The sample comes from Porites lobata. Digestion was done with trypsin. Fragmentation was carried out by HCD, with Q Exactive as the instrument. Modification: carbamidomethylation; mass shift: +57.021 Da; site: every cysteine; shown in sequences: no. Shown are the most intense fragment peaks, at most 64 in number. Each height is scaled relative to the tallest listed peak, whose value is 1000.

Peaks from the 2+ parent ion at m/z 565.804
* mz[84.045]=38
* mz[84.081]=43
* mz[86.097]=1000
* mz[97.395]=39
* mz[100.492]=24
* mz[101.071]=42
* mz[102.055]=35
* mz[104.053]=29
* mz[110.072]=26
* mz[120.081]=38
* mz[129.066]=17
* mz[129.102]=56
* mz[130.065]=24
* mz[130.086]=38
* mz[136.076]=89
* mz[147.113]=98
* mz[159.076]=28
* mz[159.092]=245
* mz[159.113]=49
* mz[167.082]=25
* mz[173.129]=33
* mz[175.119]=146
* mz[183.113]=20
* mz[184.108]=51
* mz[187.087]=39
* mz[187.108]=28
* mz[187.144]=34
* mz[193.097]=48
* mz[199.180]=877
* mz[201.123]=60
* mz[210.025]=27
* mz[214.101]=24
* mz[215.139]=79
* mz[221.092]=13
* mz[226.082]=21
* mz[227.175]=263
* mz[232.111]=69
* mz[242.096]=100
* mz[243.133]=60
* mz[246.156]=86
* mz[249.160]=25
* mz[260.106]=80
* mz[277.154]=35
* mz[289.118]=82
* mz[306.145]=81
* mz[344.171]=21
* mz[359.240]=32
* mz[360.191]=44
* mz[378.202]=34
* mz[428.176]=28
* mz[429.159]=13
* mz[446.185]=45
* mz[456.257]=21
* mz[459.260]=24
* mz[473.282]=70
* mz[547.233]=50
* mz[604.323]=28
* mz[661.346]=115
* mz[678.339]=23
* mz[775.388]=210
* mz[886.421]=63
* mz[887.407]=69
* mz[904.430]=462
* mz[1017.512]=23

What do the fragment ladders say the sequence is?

The precursor at m/z 565.804 with charge 2+ has a neutral mass of 1129.593 Da.

Series: y; read from: C-terminus; start: water plus a proton (19.018):
y1 175.119: +156.101 = R
y2 246.156: +71.037 = A
y3 359.240: +113.084 = L/I
y4 473.282: +114.042 = N
y5 604.323: +131.041 = M
y6 661.346: +57.023 = G
y7 775.388: +114.042 = N
y8 904.430: +129.042 = E
y9 1017.512: +113.082 = L/I
Whole peptide (MH+) minus the last y ion: 113.09 = L/I

The peptide matched here is LIENGMNIAR; its mass is calculated as 1129.591 Da. The steps do not tell L from I, so the letters chosen there are not shown by the ladders.

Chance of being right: 99%
Peak identities: 175.119 [y1 +R], 246.156 [y2 +A], 359.240 [y3 +I], 473.282 [y4 +N], 604.323 [y5 +M], 661.346 [y6 +G], 775.388 [y7 +N], 904.430 [y8 +E], 1017.512 [y9 +I], 227.175 [b2 +LI], 456.257 [y4-NH3], 886.421 [y8-H2O], 887.407 [y8-NH3], 199.180 [a2], 215.139 [internal IE-CO], 243.133 [internal IE], 84.045 [imm(E-H2O)], 86.097 [imm(L/I)], 102.055 [imm(E)], 104.053 [imm(M)]